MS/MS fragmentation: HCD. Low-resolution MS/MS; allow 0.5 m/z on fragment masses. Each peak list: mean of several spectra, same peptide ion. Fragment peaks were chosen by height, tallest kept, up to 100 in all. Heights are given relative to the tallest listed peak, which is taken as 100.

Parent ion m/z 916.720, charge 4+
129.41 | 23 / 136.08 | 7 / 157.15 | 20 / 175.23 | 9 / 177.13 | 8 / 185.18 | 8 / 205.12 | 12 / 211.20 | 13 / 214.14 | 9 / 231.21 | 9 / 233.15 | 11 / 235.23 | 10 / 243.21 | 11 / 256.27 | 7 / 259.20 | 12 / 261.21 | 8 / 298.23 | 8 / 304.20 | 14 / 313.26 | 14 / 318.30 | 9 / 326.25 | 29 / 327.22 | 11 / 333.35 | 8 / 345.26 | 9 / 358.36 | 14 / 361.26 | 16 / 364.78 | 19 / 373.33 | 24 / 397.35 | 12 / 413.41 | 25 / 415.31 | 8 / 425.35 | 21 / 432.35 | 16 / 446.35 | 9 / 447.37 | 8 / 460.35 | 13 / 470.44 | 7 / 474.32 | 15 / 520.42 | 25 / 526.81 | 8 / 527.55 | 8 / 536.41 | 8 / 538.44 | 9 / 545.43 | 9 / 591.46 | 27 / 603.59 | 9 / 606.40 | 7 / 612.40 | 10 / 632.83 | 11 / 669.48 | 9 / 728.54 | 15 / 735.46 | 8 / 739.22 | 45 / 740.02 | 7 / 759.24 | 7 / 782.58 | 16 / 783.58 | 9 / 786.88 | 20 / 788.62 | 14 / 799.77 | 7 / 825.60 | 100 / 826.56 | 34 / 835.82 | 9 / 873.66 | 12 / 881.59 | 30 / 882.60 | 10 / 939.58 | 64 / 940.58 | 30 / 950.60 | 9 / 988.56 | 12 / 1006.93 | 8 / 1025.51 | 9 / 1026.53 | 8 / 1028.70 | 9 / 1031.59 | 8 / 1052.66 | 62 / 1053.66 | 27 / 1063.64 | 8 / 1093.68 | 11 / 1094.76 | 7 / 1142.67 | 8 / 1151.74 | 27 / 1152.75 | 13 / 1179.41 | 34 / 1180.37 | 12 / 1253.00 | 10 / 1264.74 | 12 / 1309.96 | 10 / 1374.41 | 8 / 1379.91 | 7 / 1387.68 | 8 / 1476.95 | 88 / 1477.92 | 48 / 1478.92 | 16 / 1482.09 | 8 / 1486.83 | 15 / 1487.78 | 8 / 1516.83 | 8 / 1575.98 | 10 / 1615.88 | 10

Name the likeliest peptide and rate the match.
GVVGFLESQENFPFTHEGIVPDIVINPHAFPTR [99%]

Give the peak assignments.
157.15  b2
175.23  y1
256.27  b3
259.20  y2-NH3
313.26  b4
364.78  y6++
373.33  y3
413.41  y7++
432.35  a5
460.35  b5
470.44  y8++
520.42  y4
526.81  y9++
545.43  a6
591.46  y5
728.54  y6
739.22  y13++
788.62  y14++
825.60  y7
826.56  y7 13C
835.82  y22+++
873.66  y16++ or y23+++
939.58  y8
940.58  y8 13C
988.56  b18++ or y26+++
1006.93  y18++
1028.70  b10-H2O
1031.59  y27+++
1052.66  y9
1053.66  y9 13C
1142.67  b11-H2O
1151.74  y10
1152.75  y10 13C
1179.41  y21++
1253.00  y22++
1264.74  y11
1309.96  y23++
1374.41  y24++
1379.91  y12
1387.68  b13-NH3
1476.95  y13
1477.92  y13 13C
1482.09  y26++
1575.98  y14

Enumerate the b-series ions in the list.
b2, b3, b4 and b5.